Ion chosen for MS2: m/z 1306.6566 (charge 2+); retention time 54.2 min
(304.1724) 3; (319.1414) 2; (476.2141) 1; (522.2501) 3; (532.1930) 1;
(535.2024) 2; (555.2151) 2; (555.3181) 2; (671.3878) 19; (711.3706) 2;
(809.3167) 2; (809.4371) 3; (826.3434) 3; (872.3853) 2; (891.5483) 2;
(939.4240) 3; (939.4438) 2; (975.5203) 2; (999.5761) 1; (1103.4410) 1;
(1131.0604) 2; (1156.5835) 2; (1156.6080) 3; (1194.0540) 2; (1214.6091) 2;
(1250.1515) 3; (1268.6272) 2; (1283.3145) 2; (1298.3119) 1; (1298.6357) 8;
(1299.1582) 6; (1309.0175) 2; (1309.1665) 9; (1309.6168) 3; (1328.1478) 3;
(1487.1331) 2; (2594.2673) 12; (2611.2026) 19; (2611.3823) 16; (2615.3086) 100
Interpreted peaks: [(671.39, "y6"), (975.52, "y17 2+"), (1156.61, "y20 2+"), (826.34, "b7"), (939.42, "b8"), (809.32, "b7-NH3")]
Hits:
- NADFTNYIGFGYHNTLLPSAIQR, probability 60%

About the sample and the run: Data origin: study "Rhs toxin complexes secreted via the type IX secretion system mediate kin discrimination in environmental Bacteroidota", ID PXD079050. Sampled organism(s): Chryseobacterium nematophagum. The sample: material: culture supernatant (secreted proteins); time: overnight culture; extract: TCA precipitation. The digest was prepared with trypsin. Source instrument: timsTOF HT.